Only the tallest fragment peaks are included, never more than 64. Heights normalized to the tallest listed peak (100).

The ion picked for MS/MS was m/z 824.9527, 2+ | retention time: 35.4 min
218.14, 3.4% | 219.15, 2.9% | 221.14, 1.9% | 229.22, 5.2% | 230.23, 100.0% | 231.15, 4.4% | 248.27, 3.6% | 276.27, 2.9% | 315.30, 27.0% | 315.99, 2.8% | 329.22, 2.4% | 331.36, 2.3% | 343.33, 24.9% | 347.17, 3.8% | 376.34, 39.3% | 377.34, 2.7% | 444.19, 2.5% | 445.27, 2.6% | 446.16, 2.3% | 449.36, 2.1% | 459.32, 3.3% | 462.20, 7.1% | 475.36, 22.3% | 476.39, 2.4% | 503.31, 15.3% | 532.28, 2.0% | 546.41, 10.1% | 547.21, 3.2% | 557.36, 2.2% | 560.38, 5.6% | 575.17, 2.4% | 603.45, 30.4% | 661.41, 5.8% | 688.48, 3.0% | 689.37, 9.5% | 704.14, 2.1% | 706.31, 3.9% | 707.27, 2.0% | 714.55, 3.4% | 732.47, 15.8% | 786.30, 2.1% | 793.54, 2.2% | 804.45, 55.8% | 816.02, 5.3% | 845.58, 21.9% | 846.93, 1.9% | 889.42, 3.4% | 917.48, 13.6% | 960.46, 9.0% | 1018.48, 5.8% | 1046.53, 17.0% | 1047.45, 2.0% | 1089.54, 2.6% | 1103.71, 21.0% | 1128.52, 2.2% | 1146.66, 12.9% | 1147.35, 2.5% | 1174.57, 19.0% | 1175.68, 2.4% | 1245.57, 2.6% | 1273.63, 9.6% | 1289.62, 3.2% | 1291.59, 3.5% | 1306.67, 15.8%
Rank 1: [TMT6plex]-IC[Carbamidomethyl]GEDLEGAVK[TMT6plex], firm
Modifications: a TMT 6/10/11-plex tag on the N-terminus, carbamidomethylation on C2 and a TMT 6/10/11-plex tag on K11
Chemical formula: C65[13C]8H123N15[15N]2O23S
Monoisotopic mass: 1647.8908 Da
Mass error: +0.1 ppm
Explained intensity: 69%
Bonds covered: 10 of 10
Stretches of unproven order: none
Matched peaks:
ion	m/z
y1	376.34
y3	546.41
y4	603.45
y5	732.47
y6	845.58
y7	960.46
y8	1089.54
y9	1146.66
y10	1306.67
b1	343.33
b2	503.31
b3	560.38
b4	689.37
b5	804.45
b6	917.48
b7	1046.53
b8	1103.71
b9	1174.57
b10	1273.63
y5-H2O	714.55
y10-NH3	1289.62
b5-H2O	786.30
a1	315.30
a3	532.28
a4	661.41
a7	1018.48
y2 or a2	475.36
prec-H2O(2+)	816.02
y1 M+1	377.34
y3 M+1	547.21
b7 M+1	1047.45
b9 M+1	1175.68

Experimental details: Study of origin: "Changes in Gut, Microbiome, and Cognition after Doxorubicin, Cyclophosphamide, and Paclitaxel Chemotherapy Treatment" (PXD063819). Species: Mus musculus. The digestion used trypsin. MS instrument: Orbitrap Eclipse. The fragment scans are low resolution (about ±0.5 m/z).